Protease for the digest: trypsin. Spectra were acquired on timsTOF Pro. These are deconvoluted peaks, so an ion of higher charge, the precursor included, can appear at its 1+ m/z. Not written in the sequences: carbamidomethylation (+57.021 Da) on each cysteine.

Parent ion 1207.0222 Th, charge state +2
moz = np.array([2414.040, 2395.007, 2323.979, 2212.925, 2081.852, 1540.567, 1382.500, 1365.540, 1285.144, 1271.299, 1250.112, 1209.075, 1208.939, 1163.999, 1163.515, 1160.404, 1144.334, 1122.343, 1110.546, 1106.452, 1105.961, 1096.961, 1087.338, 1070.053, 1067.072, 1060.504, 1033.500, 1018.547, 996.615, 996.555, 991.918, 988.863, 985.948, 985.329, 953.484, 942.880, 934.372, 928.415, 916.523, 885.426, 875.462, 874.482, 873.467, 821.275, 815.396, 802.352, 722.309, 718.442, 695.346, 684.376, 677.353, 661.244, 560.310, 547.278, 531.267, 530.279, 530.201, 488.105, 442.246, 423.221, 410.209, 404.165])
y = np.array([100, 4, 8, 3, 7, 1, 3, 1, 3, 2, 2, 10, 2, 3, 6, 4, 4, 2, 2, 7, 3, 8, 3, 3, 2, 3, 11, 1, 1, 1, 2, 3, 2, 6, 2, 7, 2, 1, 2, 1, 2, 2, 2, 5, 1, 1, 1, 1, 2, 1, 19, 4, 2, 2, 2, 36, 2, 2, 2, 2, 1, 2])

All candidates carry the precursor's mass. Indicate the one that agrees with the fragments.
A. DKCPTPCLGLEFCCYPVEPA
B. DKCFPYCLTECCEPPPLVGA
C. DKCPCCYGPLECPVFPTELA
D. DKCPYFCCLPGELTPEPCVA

Chosen: C (DKCPCCYGPLECPVFPTELA).

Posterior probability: 0.99
Fragment ions:
m/z 530.279: y5
m/z 677.353: y6
m/z 1033.500: y9
m/z 1096.961: b18-H2O^2
m/z 2323.979: b19
m/z 2081.852: b17
m/z 821.275: b6
m/z 661.244: b5
m/z 1105.961: b18^2
m/z 404.165: b3
m/z 873.467: y8
m/z 1540.567: b12